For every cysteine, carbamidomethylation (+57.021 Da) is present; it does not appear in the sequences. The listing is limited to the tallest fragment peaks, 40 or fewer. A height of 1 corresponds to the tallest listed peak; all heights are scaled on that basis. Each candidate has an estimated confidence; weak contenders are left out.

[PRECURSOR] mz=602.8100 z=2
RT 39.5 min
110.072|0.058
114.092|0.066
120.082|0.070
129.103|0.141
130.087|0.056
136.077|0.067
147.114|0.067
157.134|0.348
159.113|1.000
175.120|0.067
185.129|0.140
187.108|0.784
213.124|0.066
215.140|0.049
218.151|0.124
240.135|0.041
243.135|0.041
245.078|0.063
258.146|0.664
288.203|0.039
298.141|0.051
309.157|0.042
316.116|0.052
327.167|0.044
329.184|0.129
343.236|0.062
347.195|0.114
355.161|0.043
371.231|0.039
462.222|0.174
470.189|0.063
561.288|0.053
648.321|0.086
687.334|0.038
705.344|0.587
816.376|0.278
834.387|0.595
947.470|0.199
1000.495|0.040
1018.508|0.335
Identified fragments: [(147.11, "y1"), (218.15, "y2"), (347.20, "y3"), (462.22, "y4"), (561.29, "y5"), (648.32, "y6"), (705.34, "y7"), (834.39, "y8"), (947.47, "y9"), (1018.51, "y10"), (187.11, "b2"), (258.15, "b3"), (371.23, "b4"), (129.10, "y1-H2O"), (130.09, "y1-NH3"), (329.18, "y3-H2O"), (687.33, "y7-H2O"), (816.38, "y8-H2O"), (1000.50, "y10-H2O"), (240.14, "b3-H2O"), (159.11, "a2"), (343.24, "a4"), (157.13, "internal-AI-CO"), (185.13, "internal-AI"), (215.14, "internal-IE-CO"), (243.14, "internal-IE"), (245.08, "internal-DE"), (316.12, "internal-DEA")]
Hits:
  SVAIEGSVDEAK	99%
Molecular formula: C50H85N13O21 | Calculated monoisotopic mass: 1203.5983 Da | Intensity explained: 90% | Cleavages seen: 10 of 11 | Neutral mass: 1203.605 Da

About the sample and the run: Source species: Homo sapiens. For these spectra the fragmentation method was HCD.